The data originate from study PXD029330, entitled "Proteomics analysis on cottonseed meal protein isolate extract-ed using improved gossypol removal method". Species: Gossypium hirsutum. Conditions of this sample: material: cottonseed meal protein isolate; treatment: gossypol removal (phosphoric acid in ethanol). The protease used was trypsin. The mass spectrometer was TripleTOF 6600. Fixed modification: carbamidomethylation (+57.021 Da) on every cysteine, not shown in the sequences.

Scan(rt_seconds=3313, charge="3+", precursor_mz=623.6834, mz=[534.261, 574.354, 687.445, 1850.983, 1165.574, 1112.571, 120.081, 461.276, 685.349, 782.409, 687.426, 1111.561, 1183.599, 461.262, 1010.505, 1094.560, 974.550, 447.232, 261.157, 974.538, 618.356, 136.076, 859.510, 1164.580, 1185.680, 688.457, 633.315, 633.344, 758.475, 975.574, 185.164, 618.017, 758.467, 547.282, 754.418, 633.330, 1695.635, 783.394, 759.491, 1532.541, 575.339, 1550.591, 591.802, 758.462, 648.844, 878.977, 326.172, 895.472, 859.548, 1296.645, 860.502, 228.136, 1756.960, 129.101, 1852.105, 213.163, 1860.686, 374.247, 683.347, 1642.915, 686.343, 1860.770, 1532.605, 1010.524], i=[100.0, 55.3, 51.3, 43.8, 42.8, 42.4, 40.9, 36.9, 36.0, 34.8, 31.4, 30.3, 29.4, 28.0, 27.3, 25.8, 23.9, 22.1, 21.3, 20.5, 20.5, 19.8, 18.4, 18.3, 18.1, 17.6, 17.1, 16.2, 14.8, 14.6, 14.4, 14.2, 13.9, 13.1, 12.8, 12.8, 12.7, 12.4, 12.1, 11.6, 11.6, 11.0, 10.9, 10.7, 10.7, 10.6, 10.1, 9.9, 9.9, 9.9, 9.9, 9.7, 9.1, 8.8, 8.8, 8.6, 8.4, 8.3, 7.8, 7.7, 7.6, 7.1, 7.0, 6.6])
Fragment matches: 261.157: y2 +NK, 374.247: y3 +I, 461.276: y4 +S, 574.354: y5 +L, 687.445: y6 +L, 758.475: y7 +A, 859.510: y8 +T, 974.550: y9 +D, 228.136: b2 +IN, 685.349: b6, 782.409: b7 +P, 895.472: b8 +I, 1010.524: b9 +D, 1111.561: b10 +T, 591.802: b11^2 +A, 129.101: y1-H2O, 547.282: b10-H2O^2, 1164.580: b11-H2O, 1165.574: b11-NH3, 618.017: prec-NH3^3, 326.172: internal-PID, 618.356: prec-NH3^3 M+1
Possible peptides:
* INDKDVPIDTALLSINK (firm)
Chemical formula: C82H141N21O28; Theoretical neutral mass: 1868.0255 Da; Precursor mass error: +1.5 ppm; Cleavages seen: 11 of 16; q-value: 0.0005; Observed mass: 1868.028 Da